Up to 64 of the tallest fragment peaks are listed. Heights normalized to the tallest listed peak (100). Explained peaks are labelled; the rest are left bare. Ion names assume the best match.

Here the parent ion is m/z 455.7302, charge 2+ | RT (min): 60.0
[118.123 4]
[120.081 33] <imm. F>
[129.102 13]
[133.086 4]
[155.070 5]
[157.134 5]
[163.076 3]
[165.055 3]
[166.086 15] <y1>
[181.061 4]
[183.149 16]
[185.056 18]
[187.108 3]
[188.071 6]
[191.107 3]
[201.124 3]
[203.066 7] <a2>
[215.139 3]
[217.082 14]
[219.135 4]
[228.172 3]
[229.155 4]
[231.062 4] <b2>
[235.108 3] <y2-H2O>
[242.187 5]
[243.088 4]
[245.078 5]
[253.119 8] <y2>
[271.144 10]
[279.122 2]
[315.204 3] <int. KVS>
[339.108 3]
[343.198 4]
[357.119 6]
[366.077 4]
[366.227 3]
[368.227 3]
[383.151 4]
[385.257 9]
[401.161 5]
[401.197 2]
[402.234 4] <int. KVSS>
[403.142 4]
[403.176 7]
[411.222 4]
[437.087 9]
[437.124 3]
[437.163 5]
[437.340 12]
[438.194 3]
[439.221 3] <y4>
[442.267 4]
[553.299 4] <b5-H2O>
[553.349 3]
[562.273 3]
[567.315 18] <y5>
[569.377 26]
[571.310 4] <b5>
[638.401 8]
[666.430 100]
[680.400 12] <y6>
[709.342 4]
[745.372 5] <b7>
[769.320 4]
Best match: DDIKVSSF
Probability correct: 0.99
Chemical formula: C40H63N9O15 | Precursor error: +1.6 ppm | Share of listed intensity explained: 24% | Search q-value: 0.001 | Protein's organism: Homo sapiens | Observed mass: 909.446 Da | Order not fixed by the main ion series: none

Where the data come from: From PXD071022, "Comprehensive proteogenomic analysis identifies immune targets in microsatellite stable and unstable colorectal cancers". Organism(s): Homo sapiens. Which protease was used? None; the peptides were measured undigested. Instrument | Orbitrap Ascend.